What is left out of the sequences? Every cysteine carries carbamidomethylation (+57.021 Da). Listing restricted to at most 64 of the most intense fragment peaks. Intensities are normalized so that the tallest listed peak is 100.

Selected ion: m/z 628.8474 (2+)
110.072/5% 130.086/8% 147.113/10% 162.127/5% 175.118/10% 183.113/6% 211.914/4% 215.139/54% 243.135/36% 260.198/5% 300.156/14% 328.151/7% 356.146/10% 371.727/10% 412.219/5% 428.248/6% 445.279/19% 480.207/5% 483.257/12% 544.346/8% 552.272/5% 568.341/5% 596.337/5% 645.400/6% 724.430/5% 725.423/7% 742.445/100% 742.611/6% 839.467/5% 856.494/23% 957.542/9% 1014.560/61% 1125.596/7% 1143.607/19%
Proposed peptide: IEGTNPTVNAIK, 0.99
PTMs: none
Elemental formula: C54H93N15O19
Intensity explained: 85%
Bonds covered: 10 of 11
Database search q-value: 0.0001
From protein: Peroxisomal membrane protein PEX17 (PEX17, P40155)
Residues: 22-33
Protein's organism: Saccharomyces cerevisiae
Observed mass: 1255.680 Da
Residues whose order the peaks leave open: N9-A10
Ions assigned: {"y1": 147.11, "y2": 260.20, "y4": 445.28, "y5": 544.35, "y6": 645.40, "y7": 742.45, "y7++": 371.73, "y8": 856.49, "y9": 957.54, "y10": 1014.56, "y11": 1143.61, "b2": 243.14, "b3": 300.16, "y1-NH3": 130.09, "y4-NH3": 428.25, "y7-H2O": 724.43, "y7-NH3": 725.42, "y8-NH3": 839.47, "y11-H2O": 1125.60, "a2": 215.14, "int NPTV": 412.22, "int PTVNA": 483.26}

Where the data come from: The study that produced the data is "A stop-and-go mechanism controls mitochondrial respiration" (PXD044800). Material from Saccharomyces cerevisiae was analysed. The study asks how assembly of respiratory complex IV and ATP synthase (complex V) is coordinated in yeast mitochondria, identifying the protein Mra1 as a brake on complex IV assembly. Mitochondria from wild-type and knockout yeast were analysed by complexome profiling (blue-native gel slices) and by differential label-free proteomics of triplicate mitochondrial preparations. Sample details: material: mitochondria. Digestion protease: trypsin. For these measurements the instrument was Orbitrap Exploris 480.